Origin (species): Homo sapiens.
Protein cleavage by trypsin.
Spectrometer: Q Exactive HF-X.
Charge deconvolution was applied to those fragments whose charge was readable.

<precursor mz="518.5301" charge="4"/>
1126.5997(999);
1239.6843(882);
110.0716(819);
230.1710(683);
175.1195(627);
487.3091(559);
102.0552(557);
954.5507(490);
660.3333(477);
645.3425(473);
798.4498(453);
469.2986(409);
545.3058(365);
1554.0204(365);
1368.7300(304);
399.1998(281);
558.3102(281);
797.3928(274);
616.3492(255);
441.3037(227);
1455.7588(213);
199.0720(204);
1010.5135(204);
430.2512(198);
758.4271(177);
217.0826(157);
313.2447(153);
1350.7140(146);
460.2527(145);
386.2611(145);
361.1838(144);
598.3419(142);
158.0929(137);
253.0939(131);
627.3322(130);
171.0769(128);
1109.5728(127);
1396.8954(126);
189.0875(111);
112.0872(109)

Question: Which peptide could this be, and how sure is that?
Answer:
1) EK(tmt)ESELGDRPLQVGER, probability 99%

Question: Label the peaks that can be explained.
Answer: y1 (175.1195), y3 (361.1838), y4 (460.2527), y7 (798.4498), y8 (954.5507), y10 (1126.5997), y11 (1239.6843), y12 (1368.7300), y13 (1455.7588), b2 (487.3091), b3 (616.3492), y1-NH3 (158.0929), y10-NH3 (1109.5728), y12-H2O (1350.7140), b2-H2O (469.2986), b3-H2O (598.3419), a1 (102.0552), int ES-CO (189.0875), int ES-H2O (199.0720), int ES (217.0826), Imm-R-NH3 (112.0872), intact tag (230.1710)

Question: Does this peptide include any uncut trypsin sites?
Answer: Missed cleavages: 1; C-terminal to K2.